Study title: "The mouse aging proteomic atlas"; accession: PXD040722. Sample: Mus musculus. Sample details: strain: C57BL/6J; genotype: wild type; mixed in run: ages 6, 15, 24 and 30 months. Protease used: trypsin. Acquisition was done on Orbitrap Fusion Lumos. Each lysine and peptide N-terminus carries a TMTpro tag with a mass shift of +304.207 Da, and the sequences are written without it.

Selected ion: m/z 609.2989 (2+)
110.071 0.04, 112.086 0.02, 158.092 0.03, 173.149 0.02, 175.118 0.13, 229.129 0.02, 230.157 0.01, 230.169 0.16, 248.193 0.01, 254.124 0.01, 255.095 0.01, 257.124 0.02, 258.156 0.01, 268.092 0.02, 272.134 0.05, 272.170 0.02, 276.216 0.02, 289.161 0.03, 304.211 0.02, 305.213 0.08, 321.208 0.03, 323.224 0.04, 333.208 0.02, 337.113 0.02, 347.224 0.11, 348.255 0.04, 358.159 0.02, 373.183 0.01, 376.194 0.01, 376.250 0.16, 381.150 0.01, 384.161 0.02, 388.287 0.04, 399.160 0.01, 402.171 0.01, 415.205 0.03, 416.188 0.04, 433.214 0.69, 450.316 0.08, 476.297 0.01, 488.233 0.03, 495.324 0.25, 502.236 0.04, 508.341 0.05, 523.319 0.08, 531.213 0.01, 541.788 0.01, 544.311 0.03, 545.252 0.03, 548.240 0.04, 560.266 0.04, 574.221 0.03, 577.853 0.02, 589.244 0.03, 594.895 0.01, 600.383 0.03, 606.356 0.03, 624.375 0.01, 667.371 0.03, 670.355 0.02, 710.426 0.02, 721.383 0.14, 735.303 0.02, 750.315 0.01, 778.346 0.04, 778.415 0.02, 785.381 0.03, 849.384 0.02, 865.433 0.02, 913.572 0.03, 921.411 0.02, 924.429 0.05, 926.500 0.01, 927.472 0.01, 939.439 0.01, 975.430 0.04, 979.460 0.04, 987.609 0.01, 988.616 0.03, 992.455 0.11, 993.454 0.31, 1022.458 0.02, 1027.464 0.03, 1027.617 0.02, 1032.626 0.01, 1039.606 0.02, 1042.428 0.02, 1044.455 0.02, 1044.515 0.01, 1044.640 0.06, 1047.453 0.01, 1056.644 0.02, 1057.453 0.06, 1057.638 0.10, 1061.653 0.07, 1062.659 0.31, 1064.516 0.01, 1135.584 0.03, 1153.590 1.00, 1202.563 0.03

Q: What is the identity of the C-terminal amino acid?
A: That is arginine (R).

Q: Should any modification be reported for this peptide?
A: Yes, it has oxidation on M3.

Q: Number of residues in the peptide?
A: The peptide is 8 residues long.

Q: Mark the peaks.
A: 175.118: y1 +R, 289.161: y2 +N, 376.194: y3 +S, 433.214: y4 +G, 548.240: y5 +D, 376.250: b1 +A, 523.319: b2 +F, 670.355: b3 +M[+15.9949], 785.381: b4 +D, 158.092: y1-17, 272.134: y2-17, 415.205: y4-18, 416.188: y4-17, 531.213: y5-17, 778.346: y7-64, 606.356: b3-64, 721.383: b4-64, 865.433: b6-64, 348.255: a1, 495.324: a2, 112.086: Imm-R-17, 305.213: tag ion

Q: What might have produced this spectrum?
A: AFM[+15.9949]DGSNR
Match confidence: 99%

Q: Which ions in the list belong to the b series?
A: b1, b2, b3 and b4.

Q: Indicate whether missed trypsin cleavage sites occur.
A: The peptide contains none.

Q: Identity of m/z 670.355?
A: The ion observed at m/z 670.355 is b3. It represents the first 3 residues (AFM), charge 1+.

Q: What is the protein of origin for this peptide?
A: Low-density lipoprotein receptor-related protein 2 (Lrp2, A2ARV4), residues 540 to 547.